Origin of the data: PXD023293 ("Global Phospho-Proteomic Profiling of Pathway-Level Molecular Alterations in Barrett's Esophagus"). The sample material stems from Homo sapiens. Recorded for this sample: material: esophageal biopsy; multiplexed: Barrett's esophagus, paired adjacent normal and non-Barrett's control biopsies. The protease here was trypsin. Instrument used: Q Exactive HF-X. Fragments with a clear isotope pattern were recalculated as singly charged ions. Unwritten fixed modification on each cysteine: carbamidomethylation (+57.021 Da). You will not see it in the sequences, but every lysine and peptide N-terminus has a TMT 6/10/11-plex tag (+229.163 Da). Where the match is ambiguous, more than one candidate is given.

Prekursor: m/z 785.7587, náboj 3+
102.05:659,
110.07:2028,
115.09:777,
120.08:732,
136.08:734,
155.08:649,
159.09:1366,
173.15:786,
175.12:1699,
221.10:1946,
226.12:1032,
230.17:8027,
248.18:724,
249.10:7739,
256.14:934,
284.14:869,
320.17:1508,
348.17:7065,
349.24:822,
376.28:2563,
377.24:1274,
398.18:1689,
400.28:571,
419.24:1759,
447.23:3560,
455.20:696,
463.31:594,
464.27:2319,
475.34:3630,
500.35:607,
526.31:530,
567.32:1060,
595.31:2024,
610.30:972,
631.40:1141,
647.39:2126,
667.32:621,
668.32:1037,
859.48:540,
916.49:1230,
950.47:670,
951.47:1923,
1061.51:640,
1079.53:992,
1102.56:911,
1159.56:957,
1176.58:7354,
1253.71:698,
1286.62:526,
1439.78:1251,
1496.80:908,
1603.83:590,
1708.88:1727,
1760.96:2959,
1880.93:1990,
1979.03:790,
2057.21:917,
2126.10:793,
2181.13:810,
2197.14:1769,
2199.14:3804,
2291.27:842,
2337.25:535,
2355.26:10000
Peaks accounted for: immonium E at 102.05 | immonium F at 120.08 | cleaved tag at 230.17 | a1 at 349.24 | y1 at 376.28 | b1 at 377.24 | b2 at 464.27 | y2 at 475.34 | a3 at 567.32 | b3 at 595.31 | y4 at 647.39 | y6 at 859.48 | y7 at 916.49 | y9 at 1102.56 | b7 at 1253.71 | b9 at 1439.78 | b10 at 1496.80 | b12 at 1708.88 | y13 at 1760.96 | b14 at 1880.93 | y15 at 1979.03 | precursor at 2355.26
Peptide call: FSMPGFKGEGPDGDVK
Conf.: confident
Modified residues: only the fixed ones
Molecular formula: C98[13C]12H170N21[15N]3O30S
Error: -0.3 ppm
Intensity explained: 42%
Bond coverage: 9 of 15
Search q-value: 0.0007
Protein: Neuroblast differentiation-associated protein AHNAK (AHNAK, Q09666)
Protein's organism: Homo sapiens
Precursor neutral mass: 2354.254 Da